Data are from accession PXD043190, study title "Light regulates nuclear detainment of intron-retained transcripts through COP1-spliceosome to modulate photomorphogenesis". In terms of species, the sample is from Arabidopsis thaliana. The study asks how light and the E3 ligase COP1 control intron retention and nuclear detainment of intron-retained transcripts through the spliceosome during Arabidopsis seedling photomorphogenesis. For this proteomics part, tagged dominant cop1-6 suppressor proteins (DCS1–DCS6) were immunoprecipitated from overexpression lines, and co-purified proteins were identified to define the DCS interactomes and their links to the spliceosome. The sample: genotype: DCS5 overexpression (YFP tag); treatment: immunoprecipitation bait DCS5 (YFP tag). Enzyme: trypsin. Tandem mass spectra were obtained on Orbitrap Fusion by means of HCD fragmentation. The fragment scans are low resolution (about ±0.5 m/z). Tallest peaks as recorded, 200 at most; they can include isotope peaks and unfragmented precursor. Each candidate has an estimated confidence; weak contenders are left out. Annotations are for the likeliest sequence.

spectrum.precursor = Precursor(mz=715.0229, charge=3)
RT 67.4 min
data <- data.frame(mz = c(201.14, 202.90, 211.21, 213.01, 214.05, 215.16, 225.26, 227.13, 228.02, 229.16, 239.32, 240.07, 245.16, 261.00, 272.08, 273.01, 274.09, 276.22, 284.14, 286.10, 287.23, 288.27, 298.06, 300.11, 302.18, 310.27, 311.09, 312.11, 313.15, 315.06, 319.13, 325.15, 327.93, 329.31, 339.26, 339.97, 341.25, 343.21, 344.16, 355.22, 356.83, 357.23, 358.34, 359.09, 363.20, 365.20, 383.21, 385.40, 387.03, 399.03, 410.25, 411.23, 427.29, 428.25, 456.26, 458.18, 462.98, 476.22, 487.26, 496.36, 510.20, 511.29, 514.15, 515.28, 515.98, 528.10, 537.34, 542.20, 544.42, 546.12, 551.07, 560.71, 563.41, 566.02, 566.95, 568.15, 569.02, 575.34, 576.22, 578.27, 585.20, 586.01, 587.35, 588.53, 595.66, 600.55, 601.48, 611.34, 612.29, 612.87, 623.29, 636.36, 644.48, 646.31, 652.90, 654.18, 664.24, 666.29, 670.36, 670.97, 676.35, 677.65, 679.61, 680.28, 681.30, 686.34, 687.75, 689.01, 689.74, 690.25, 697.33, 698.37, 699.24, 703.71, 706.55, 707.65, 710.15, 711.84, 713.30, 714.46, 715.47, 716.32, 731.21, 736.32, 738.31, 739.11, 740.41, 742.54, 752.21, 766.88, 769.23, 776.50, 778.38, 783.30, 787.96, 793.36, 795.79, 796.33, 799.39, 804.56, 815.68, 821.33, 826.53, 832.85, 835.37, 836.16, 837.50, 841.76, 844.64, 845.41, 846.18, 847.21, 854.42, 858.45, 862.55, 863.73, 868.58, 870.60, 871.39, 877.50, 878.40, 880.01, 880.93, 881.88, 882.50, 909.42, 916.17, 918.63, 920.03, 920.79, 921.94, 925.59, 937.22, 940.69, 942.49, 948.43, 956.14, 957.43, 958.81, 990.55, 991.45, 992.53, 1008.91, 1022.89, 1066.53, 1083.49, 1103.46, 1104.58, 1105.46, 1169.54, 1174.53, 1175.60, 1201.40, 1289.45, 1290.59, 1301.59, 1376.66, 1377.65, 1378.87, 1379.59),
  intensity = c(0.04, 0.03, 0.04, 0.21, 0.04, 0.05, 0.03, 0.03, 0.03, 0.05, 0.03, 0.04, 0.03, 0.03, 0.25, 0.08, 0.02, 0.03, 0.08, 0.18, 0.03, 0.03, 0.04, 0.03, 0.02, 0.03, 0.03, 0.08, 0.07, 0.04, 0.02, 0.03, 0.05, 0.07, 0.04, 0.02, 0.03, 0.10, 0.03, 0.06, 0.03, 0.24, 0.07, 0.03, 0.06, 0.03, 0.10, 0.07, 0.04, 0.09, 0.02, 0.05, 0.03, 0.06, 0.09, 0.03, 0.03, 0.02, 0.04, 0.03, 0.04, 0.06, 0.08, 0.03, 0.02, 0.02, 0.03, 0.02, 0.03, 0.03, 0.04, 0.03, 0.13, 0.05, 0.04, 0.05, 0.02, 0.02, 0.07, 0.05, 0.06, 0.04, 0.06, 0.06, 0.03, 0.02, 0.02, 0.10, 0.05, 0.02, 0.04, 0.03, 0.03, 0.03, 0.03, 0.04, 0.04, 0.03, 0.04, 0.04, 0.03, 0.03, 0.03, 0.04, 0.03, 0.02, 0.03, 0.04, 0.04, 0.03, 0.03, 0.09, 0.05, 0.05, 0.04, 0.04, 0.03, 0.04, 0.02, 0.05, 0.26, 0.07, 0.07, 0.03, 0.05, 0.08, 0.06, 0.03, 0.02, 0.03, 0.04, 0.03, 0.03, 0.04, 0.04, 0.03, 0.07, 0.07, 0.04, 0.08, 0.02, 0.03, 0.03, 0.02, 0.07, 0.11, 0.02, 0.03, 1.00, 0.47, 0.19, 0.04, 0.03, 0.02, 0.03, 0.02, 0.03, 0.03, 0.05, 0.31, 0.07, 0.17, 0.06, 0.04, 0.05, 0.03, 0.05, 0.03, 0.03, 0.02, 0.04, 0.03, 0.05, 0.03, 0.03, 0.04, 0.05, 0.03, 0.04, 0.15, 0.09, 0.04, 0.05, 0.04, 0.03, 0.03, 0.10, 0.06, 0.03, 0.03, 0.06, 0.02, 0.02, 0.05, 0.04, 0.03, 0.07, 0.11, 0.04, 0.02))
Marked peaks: 844.64 [y(15)++], 877.50 [y(7)+], 272.08 [b(3)+], 357.23 [a(4)+], 880.01 [y(16)++], 990.55 [y(8)+], 563.41 [y(15)+++], 1103.46 [y(9)+], 611.34 [y(5)+], 456.26 [b(5)+], 991.45 [y(8)+ isotope], 1376.66 [y(12)+], 878.40 [y(7)+ isotope], 363.20 [y(3)+], 1104.58 [y(9)+ isotope], 740.41 [y(6)+], 276.22 [y(2)+], 854.42 [b(9)+]
Proposed sequence: VGDLAPDVSDALLHETFSEK
Match probability: 99%
Runners-up: none in contention
Modifications: none
Formula: C94H147N23O34
Precursor mass error: -0.6 ppm
Bond coverage: 12 of 19